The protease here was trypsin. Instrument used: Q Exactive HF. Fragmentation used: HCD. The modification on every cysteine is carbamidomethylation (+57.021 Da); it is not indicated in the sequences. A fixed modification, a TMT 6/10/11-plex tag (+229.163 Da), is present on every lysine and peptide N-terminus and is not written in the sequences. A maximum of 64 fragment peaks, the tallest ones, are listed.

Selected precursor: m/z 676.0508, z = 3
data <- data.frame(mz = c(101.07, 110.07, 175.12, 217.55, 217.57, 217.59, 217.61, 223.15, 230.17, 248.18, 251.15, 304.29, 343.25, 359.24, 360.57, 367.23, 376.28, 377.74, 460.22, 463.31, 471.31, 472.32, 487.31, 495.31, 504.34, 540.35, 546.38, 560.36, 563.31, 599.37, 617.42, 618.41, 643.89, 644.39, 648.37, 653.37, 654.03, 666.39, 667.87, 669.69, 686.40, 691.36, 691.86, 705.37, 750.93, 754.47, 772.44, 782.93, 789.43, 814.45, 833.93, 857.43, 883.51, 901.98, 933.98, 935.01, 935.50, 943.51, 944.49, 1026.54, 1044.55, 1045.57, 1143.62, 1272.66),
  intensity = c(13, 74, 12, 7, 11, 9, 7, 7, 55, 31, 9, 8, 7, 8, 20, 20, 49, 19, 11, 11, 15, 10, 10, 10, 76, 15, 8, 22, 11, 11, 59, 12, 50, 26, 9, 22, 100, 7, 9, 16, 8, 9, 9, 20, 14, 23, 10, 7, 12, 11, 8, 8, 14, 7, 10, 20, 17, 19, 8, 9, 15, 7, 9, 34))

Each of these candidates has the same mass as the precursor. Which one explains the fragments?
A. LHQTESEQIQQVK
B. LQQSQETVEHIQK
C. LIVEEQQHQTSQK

Select B (LQQSQETVEHIQK). Per candidate, the matched b and y ions number 2 for A, 16 for B and 4 for C.

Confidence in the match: 99%
Ion assignments:
504.34 → y2
110.07 → imm(H)
617.42 → y3
230.17 → cleaved tag
376.28 → y1
1272.66 → b9
754.47 → y4
705.37 → b10^2
377.74 → y4^2
943.51 → b6
471.31 → b2
1044.55 → b7
883.51 → y5
101.07 → imm(Q)
599.37 → b3
814.45 → b5
487.31 → y2-17
1143.62 → b8
1026.54 → b7-18
251.15 → int HI
686.40 → b4
833.93 → y12-17^2
223.15 → int HI-28
343.25 → b1